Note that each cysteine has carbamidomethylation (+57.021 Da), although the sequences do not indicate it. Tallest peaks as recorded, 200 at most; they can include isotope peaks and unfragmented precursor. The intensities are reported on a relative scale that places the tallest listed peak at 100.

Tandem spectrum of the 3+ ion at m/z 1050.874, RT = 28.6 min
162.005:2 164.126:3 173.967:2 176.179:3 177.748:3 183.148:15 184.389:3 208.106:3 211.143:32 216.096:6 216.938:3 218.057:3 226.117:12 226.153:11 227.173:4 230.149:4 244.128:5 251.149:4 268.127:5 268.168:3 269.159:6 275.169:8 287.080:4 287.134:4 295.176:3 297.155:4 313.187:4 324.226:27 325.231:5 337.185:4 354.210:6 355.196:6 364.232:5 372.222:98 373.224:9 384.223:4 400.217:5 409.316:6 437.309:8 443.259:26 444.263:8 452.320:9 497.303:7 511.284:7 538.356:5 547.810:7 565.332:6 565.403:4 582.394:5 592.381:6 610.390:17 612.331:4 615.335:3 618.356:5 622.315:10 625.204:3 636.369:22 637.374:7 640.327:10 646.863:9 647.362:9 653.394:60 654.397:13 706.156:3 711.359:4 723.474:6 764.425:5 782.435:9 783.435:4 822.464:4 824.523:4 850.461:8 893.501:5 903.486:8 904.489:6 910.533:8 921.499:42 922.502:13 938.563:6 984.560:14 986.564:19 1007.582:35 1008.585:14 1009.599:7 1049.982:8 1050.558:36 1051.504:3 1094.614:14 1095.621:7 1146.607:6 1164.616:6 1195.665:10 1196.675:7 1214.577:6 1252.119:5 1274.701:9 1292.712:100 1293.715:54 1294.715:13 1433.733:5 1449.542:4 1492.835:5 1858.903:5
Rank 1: GTKPLIITNAQGSCGCTVPTSPKEPIAPGAK
Certainty: 0.99
Other contenders: none close
Matched intensity: 75%; Protein match: DUF1573 domain-containing protein (Fjoh_1722, A5FJ62); Location: 69-99; Protein's organism: Flavobacterium johnsoniae; Measured neutral mass: 3149.600 Da
Annotation:
275.17  y3
372.22  y4
443.26  y5
653.39  y7
782.44  y8
910.53  y9
1007.58  y10
1094.61  y11
547.81  y11++
1195.67  y12
1292.71  y13
646.86  y13++
1492.84  y15
1214.58  y24++
384.22  b4
497.30  b5
610.39  b6
723.47  b7
824.52  b8
938.56  b9
1858.90  b18
354.21  y4-H2O
355.20  y4-NH3
636.37  y7-NH3
764.43  y8-H2O
893.50  y9-NH3
1274.70  y13-H2O
269.16  b3-H2O
592.38  b6-H2O
582.39  a6
183.15  int(PL-CO)
211.14  int(PL)
216.10  int(TN)
218.06  int(CG)
226.12  int(APG)
226.15  int(KP)
227.17  int(LI)
230.15  int(TK)
287.13  int(TNA)
295.18  int(SPK-H2O)
297.16  int(APGA)
313.19  int(SPK)
324.23  int(PLI)
400.22  int(ITNA)
437.31  int(PLII)
452.32  int(KPLI)
511.28  int(PTSPK)
538.36  int(PLIIT)
565.33  int(PKEPI)
640.33  int(PTSPKE)
325.23  int(PLI) isotope
373.22  y4 isotope
444.26  y5 isotope
637.37  y7-NH3 isotope
647.36  y13++ isotope
654.40  y7 isotope
783.44  y8 isotope
1008.59  y10 isotope
1095.62  y11 isotope
1196.68  y12 isotope
1293.72  y13 isotope
1294.72  y13 2nd isotope

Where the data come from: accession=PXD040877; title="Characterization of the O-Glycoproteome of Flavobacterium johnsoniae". This one is from Flavobacterium johnsoniae UW101. Experimental condition: strain: UW101; material: soluble fraction; extract: SDS-PAGE gel bands, trypsin digest. For digestion, trypsin was used. Note that the instrument was Orbitrap Fusion Lumos.